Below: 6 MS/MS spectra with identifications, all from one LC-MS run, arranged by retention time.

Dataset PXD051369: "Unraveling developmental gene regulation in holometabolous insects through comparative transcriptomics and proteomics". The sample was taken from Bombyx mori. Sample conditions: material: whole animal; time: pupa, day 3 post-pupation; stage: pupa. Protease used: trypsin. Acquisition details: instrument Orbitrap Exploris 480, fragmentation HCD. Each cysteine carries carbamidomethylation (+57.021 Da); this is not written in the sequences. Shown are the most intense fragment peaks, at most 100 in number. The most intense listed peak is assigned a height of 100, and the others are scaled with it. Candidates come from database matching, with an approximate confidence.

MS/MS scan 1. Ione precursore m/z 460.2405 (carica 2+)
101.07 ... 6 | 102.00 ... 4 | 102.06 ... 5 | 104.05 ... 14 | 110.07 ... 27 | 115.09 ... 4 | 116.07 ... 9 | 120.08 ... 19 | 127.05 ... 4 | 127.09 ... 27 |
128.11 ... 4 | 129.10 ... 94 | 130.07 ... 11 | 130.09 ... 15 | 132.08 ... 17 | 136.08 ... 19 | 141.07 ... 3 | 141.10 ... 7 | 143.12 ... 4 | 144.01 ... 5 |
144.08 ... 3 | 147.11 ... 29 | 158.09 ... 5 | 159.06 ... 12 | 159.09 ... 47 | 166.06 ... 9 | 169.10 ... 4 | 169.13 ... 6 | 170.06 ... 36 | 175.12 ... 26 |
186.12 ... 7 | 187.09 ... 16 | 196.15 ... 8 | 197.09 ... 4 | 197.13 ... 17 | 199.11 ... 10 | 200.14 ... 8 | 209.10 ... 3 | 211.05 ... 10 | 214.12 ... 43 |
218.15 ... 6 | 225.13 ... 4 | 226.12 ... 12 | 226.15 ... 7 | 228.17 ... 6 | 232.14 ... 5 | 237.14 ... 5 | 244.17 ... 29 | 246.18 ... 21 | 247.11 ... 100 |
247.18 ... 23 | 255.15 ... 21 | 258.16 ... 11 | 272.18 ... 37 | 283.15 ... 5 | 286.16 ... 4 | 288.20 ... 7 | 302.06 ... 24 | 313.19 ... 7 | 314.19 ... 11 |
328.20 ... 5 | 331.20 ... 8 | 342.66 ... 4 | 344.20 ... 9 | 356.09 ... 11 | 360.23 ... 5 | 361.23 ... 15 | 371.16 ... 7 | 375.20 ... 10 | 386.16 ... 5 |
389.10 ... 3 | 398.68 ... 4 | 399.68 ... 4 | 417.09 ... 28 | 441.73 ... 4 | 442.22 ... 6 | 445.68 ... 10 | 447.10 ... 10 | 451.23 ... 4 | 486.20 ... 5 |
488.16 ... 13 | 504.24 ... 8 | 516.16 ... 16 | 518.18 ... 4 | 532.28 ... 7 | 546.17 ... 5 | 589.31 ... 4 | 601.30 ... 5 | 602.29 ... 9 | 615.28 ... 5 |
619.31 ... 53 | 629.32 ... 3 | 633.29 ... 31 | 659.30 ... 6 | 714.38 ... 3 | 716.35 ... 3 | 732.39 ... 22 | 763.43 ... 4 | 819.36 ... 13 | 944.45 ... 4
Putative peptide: WISSNSPK with an M+1 precursor (0.99)
Elemental formula: C41H63N11O13; Share of listed intensity explained: 30%; From protein: LEM domain-containing protein (101739908, A0A8R2LXJ7)
Explained peaks: 129.10 y1-H2O | 130.09 y1-NH3 | 147.11 y1 | 159.09 imm. W | 214.12 y4-H2O²⁺ | 244.17 y2 | 272.18 a2 | 313.19 y3-H2O | 331.20 y3 | 532.28 y5 | 619.31 y6 | 714.38 y7-H2O | 732.39 y7

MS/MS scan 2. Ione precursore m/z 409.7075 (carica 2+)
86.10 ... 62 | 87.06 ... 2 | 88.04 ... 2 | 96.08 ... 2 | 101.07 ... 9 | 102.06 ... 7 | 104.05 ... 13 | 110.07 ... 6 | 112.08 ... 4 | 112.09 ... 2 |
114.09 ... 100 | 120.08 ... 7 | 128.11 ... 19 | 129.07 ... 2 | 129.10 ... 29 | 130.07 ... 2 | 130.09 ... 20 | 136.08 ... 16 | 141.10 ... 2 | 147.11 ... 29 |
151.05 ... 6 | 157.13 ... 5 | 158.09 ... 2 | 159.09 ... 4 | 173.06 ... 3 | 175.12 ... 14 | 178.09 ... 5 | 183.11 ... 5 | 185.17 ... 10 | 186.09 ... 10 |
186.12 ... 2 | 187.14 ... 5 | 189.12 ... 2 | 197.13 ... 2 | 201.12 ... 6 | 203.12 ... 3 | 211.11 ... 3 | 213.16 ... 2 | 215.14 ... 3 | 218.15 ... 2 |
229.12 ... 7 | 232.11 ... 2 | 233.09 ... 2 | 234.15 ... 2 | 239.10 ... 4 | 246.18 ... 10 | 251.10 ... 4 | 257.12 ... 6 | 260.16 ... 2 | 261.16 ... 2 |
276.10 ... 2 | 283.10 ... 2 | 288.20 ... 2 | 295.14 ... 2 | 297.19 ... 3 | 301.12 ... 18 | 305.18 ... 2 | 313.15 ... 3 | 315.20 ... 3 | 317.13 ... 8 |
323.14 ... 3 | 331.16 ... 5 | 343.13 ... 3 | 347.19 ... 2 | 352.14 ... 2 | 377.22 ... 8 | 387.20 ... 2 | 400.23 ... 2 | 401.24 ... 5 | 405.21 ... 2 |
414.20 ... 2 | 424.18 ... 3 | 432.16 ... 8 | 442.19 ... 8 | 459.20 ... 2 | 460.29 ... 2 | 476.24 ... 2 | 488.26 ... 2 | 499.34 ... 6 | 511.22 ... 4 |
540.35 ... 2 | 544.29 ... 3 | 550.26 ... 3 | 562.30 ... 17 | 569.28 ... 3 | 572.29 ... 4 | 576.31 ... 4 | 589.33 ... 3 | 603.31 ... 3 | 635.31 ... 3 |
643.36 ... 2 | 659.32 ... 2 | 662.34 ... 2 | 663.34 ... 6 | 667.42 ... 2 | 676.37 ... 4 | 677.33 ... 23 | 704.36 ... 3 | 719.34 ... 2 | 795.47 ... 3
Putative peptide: [+42.0106]-VDGQMVK (0.85)
Elemental formula: C34H59N9O12S; Mass error: +0.1 ppm; Share of listed intensity explained: 48%
Explained peaks: 88.04 imm. D | 101.07 imm. Q | 104.05 imm. M | 114.09 a1 | 129.10 y1-H2O | 130.09 y1-NH3 | 147.11 y1 | 229.12 a2 | 239.10 b2-H2O | 246.18 y2 | 257.12 b2 | 301.12 int. DGQ | 317.13 int. GQM | 377.22 y3 | 414.20 a4 | 424.18 b4-H2O | 432.16 int. DGQM | 442.19 b4 | 562.30 y5 | 659.32 y6-H2O | 677.33 y6

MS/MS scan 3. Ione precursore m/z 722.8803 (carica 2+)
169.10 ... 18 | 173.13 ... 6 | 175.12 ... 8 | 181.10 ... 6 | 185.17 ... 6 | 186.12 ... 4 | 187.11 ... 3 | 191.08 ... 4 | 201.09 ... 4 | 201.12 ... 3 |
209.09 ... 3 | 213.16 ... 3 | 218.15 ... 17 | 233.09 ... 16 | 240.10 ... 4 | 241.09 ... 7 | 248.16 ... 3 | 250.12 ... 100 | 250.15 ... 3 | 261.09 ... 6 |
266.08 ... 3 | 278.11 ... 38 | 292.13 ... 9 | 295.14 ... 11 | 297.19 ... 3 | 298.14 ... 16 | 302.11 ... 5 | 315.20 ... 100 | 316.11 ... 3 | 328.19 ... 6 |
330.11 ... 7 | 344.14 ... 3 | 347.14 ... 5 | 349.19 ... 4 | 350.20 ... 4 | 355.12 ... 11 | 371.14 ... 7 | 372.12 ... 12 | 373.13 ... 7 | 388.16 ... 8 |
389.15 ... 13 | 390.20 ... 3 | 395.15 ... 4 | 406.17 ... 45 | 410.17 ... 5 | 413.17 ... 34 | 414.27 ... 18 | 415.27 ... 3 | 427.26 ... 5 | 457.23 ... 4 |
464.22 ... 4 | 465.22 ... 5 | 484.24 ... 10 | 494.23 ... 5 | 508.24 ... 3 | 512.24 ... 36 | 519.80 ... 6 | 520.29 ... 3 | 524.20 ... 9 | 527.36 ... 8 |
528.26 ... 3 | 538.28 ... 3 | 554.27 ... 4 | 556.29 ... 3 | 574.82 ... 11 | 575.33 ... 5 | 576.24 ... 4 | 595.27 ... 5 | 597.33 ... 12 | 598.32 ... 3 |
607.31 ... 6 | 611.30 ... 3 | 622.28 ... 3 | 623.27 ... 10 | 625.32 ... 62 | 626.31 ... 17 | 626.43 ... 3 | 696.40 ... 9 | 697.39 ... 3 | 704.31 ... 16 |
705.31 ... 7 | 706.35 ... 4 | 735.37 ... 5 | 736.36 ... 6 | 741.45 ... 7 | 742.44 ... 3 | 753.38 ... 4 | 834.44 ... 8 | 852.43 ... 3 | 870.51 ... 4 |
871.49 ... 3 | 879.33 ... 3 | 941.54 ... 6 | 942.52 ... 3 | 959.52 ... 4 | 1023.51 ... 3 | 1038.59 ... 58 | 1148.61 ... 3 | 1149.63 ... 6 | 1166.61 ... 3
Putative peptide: NYQPAEDVLVPAK with an M+1 precursor (0.99)
Elemental formula: C65H102N16O21; Share of listed intensity explained: 63%
Explained peaks: 169.10 int. PA | 185.17 int. VL-CO | 201.09 int. AE | 201.12 y2-NH3 | 213.16 int. VL | 218.15 y2 | 250.12 a2 | 261.09 b2-NH3 | 278.11 b2 | 292.13 int. YQ | 298.14 int. PAE | 315.20 y3 | 328.19 int. DVL | 388.16 b3-H2O | 389.15 b3-NH3 | 406.17 b3 | 413.17 int. PAED | 414.27 y4 | 427.26 int. DVLV | 457.23 int. EDVL | 512.24 int. PAEDV | 519.80 y10²⁺ | 527.36 y5 | 574.82 y11-H2O²⁺ | 625.32 int. PAEDVL | 626.43 y6 | 741.45 y7 | 941.54 y9 | 1038.59 y10 | 1149.63 y11-NH3

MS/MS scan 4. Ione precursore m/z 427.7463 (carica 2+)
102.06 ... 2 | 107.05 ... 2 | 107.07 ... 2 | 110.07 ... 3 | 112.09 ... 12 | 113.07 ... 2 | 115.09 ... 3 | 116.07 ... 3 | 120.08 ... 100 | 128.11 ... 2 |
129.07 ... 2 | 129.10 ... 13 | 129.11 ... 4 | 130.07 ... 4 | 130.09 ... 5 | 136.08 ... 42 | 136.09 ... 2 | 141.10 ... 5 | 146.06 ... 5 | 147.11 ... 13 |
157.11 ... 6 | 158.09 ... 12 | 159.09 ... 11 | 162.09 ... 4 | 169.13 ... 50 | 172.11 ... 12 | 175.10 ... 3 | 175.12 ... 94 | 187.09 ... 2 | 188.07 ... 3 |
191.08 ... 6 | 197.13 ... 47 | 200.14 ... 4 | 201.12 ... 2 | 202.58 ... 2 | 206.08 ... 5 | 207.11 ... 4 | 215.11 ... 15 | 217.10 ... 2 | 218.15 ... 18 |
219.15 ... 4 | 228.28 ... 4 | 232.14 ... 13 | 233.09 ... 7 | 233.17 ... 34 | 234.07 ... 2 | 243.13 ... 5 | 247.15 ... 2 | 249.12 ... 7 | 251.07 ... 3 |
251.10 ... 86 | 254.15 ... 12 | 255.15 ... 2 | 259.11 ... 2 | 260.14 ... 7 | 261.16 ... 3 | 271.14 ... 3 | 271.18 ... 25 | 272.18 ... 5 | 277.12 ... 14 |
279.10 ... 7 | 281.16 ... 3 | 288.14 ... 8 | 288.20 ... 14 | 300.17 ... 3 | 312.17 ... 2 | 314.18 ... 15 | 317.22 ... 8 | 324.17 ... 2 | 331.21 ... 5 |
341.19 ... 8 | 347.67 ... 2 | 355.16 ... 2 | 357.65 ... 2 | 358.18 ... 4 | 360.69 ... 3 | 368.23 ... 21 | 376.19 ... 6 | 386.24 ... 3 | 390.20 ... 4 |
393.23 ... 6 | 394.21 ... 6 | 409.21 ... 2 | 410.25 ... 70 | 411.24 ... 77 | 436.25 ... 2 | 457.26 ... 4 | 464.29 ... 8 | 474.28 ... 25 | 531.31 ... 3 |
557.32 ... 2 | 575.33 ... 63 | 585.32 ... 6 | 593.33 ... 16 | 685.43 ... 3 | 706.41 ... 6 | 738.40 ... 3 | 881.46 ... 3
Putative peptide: FIEFVAK with an M+1 precursor (0.90)
Elemental formula: C43H64N8O10; Share of listed intensity explained: 20%
Explained peaks: 102.06 imm. E | 120.08 imm. F | 129.10 y1-H2O | 130.09 y1-NH3 | 147.11 y1 | 200.14 y2-H2O | 201.12 y2-NH3 | 218.15 y2 | 233.17 a2 | 261.16 b2 | 317.22 y3 | 390.20 b3 | 464.29 y4 | 593.33 y5 | 706.41 y6

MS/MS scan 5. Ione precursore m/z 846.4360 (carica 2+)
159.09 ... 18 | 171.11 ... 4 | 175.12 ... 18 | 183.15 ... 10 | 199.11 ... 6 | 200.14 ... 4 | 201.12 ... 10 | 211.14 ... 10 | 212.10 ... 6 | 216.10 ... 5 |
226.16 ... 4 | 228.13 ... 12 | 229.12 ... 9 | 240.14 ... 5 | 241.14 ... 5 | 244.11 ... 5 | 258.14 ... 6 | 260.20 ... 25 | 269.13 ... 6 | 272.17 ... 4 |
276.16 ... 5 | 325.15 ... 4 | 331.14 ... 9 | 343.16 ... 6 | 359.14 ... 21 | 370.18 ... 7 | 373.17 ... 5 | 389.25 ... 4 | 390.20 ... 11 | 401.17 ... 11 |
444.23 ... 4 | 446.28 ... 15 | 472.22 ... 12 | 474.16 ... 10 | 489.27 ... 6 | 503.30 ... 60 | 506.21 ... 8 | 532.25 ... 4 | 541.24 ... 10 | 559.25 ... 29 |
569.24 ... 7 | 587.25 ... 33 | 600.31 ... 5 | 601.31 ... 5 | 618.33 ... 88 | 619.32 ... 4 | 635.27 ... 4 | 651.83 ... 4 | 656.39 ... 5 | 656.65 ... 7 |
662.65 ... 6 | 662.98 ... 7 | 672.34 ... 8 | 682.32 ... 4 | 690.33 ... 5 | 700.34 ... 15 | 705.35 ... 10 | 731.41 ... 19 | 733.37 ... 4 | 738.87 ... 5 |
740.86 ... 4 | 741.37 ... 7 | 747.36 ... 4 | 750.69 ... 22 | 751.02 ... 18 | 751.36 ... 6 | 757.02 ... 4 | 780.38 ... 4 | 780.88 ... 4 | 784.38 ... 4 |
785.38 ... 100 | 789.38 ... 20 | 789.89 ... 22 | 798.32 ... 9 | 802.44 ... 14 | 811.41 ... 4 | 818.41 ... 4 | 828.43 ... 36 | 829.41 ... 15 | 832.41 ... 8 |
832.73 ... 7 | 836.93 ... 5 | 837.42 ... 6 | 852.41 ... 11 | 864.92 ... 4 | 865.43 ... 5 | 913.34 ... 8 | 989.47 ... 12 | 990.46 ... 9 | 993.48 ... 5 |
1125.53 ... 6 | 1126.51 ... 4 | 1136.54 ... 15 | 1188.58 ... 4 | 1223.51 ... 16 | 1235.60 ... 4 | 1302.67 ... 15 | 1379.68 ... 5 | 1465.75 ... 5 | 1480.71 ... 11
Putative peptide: LPTGSVFHFSEVNEK with an M+1 precursor (0.90)
Elemental formula: C77H115N19O24; Share of listed intensity explained: 17%; From protein: La protein homolog (A0A8R1WIK7)
Explained peaks: 183.15 a2 | 211.14 b2 | 258.14 y2-H2O | 276.16 y2 | 373.17 y3-NH3 | 390.20 y3 | 489.27 y4 | 690.33 y12²⁺ | 705.35 y6 | 740.86 y13²⁺ | 780.38 y14-H2O²⁺ | 780.88 y14-NH3²⁺ | 789.38 y14²⁺ | 789.89 y14²⁺ 13C | 836.93 p-H2O²⁺ | 837.42 p-NH3²⁺ | 852.41 y7 | 989.47 y8 | 1136.54 y9 | 1235.60 y10 | 1480.71 y13

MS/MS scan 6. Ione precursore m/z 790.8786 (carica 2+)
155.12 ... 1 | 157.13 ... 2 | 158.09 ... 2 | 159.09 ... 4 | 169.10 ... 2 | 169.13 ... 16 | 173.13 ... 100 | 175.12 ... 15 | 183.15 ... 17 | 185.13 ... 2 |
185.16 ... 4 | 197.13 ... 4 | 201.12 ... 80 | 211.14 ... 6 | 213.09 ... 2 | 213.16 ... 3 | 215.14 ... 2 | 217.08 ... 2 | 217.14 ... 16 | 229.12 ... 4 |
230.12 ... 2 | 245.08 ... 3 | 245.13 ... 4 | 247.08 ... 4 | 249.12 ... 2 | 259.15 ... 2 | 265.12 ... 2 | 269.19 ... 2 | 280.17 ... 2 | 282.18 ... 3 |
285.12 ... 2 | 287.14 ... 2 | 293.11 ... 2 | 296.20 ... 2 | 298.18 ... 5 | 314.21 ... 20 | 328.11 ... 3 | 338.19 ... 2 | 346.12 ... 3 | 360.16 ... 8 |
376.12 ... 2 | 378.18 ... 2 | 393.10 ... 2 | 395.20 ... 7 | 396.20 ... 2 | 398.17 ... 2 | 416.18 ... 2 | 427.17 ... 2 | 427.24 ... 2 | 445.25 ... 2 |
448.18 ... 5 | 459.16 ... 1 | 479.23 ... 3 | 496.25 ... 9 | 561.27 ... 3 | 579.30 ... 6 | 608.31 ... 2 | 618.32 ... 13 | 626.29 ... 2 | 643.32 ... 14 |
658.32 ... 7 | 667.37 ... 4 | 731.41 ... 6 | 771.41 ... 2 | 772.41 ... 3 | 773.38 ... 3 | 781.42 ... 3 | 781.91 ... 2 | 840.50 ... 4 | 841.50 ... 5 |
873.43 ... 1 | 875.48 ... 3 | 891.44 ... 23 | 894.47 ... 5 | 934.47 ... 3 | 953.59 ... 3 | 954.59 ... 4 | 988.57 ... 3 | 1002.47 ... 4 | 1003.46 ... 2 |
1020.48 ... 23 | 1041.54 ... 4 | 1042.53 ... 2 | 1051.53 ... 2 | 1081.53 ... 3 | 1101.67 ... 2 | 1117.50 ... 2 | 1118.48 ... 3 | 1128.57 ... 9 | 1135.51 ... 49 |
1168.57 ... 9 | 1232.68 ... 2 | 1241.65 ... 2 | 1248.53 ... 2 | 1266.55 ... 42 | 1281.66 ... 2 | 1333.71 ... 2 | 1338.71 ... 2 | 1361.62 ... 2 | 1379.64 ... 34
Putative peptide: TVLMDETFFTGYR with an M+1 precursor (0.99)
Elemental formula: C72H106N16O22S; Share of listed intensity explained: 69%
Explained peaks: 158.09 y1-NH3 | 173.13 a2 | 175.12 y1 | 185.16 int. VL-CO | 201.12 b2 | 213.16 int. VL | 217.08 int. DE-CO | 217.14 int. LM-CO | 245.08 int. DE | 245.13 int. LM | 247.08 int. MD | 249.12 int. TF | 296.20 b3-H2O | 314.21 b3 | 328.11 int. DET-H2O | 338.19 y2 | 346.12 int. DET | 360.16 int. LMD | 376.12 int. MDE | 378.18 y3-NH3 | 395.20 y3 | 427.24 b4-H2O | 445.25 b4 | 479.23 y4-NH3 | 496.25 y4 | 626.29 y5-NH3 | 643.32 y5 | 873.43 y7-H2O | 891.44 y7 | 1002.47 y8-H2O | 1020.48 y8 | 1117.50 y9-H2O | 1118.48 y9-NH3 | 1135.51 y9 | 1248.53 y10-H2O | 1266.55 y10 | 1361.62 y11-H2O | 1379.64 y11